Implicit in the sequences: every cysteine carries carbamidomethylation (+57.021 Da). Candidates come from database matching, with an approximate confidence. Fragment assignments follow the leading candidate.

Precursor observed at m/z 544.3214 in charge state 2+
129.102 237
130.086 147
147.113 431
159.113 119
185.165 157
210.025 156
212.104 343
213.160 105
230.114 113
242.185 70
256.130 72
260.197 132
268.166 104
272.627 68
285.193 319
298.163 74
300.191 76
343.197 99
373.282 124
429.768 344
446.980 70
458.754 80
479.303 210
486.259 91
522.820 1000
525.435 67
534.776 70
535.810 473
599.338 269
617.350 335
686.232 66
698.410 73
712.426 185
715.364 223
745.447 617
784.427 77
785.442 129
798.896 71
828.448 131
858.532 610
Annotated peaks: 147.113 y1 +K, 260.197 y2 +I, 373.282 y3 +I, 617.350 y5 +ED, 745.447 y6 +K, 858.532 y7 +L, 429.768 y7 2+, 479.303 y8 2+ +V, 230.114 b2 +(+43.01)-SV, 343.197 b3 +L, 715.364 b6 +KED, 828.448 b7 +I, 129.102 y1-H2O, 130.086 y1-NH3, 242.185 y2-H2O, 599.338 y5-H2O, 212.104 b2-H2O, 535.810 p-NH3 2+, 185.165 internal-VL-CO, 213.160 internal-VL, 486.259 internal-LKED
Putative peptide: (+43.01)-SVLKEDIIK
ID confidence: 0.90
Modifications: carbamylation on the N-terminus; Intensity explained: 65%; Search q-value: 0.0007; From protein: Aspartyl/glutamyl-tRNA(Asn/Gln) amidotransferase subunit C (gatC, Q3ZYM6); Protein positions: 60-68; Species: Dehalococcoides mccartyi; Precursor neutral mass: 1086.628 Da; Residues whose order the peaks leave open: E5-D6

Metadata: The biological material was derived from Dehalococcoides mccartyi CBDB1. Enzyme: trypsin.